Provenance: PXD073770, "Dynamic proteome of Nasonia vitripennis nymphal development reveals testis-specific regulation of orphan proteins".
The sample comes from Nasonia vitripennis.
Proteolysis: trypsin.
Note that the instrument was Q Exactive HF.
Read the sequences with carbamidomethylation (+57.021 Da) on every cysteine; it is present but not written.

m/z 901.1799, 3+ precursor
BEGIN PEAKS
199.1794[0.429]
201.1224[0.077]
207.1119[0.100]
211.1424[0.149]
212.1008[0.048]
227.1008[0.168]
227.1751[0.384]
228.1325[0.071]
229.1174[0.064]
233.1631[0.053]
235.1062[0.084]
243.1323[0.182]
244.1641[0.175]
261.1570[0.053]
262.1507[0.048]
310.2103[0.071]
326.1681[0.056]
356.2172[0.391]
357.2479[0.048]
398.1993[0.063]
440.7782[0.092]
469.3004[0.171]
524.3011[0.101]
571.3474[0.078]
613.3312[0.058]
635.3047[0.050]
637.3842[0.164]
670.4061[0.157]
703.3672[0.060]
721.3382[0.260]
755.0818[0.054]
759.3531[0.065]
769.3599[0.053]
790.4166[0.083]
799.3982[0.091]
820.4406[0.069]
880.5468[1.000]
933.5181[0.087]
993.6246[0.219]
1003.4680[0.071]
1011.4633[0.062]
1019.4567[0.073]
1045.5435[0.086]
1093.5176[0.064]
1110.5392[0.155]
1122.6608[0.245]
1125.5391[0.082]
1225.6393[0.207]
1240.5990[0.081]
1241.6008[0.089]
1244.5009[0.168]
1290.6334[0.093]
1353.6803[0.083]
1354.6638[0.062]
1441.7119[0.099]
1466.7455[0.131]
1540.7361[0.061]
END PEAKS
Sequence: ILELLDDKPLDSNLELPIVVDLPK (strong)
Mods: none; Calculated mass: 2700.5201 Da; Precursor error: -0.8 ppm; Cleavages seen: 11 of 23; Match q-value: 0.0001; Neutral mass: 2700.518 Da; Residues the ladder does not order: L5-N13, P17-I18, V20-D21, P23-K24
Fragment annotation:
| m/z | ion |
|---|---|
| 244.1641 | y(2) |
| 357.2479 | y(3) |
| 571.3474 | y(5) |
| 670.4061 | y(6) |
| 880.5468 | y(8) |
| 440.7782 | y(8)^2+ |
| 993.6246 | y(9) |
| 1122.6608 | y(10) |
| 227.1751 | b(2) |
| 356.2172 | b(3) |
| 469.3004 | b(4) |
| 1466.7455 | b(13) |
| 228.1325 | y(4)-NH3^2+ |
| 199.1794 | a(2) |
| 201.1224 | internal-LD-CO |
| 211.1424 | internal-PL |
| 229.1174 | internal-LD |
| 243.1323 | internal-LE |
| 310.2103 | internal-PIV |
| 326.1681 | internal-PLD |